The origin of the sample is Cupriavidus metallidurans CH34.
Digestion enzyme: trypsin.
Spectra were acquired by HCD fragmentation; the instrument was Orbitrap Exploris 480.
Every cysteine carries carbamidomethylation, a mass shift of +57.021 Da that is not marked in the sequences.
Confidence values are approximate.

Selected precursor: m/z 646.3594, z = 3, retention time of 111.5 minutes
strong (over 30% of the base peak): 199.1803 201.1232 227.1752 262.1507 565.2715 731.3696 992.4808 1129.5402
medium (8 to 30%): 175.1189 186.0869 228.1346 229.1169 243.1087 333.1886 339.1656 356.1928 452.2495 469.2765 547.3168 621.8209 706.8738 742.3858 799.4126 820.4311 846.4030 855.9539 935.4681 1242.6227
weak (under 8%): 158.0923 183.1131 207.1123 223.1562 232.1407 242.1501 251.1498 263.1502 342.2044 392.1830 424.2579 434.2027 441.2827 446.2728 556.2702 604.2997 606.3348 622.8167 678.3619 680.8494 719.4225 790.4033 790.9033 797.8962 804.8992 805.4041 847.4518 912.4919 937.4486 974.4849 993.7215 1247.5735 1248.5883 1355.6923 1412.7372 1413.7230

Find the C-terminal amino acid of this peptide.
That is arginine (R).

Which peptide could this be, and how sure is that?
ILLNAGLLHGDCLTITGR (99%)

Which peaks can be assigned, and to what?
- 158.09: y1-NH3
- 175.12: y1
- 186.09: internal NA
- 199.18: a2
- 223.16: internal LH-CO
- 227.18: b2
- 228.13: internal LN
- 232.14: y2
- 242.15: internal AGL
- 243.11: internal NAG
- 251.15: internal LH
- 333.19: y3
- 356.19: internal LNAG
- 446.27: y4
- 547.32: y5
- 556.27: y10-H2O++
- 565.27: y10++
- 621.82: y11++
- 678.36: y12++
- 706.87: y13++
- 742.39: y14++
- 790.40: y15-H2O++
- 790.90: y15-NH3++
- 799.41: y15++
- 820.43: y7
- 847.45: y16-NH3++
- 855.95: y16++
- 912.49: y17++
- 935.47: y8
- 974.48: y9-H2O
- 992.48: y9
- 1129.54: y10
- 1242.62: y11
- 1355.69: y12
- 1412.74: y13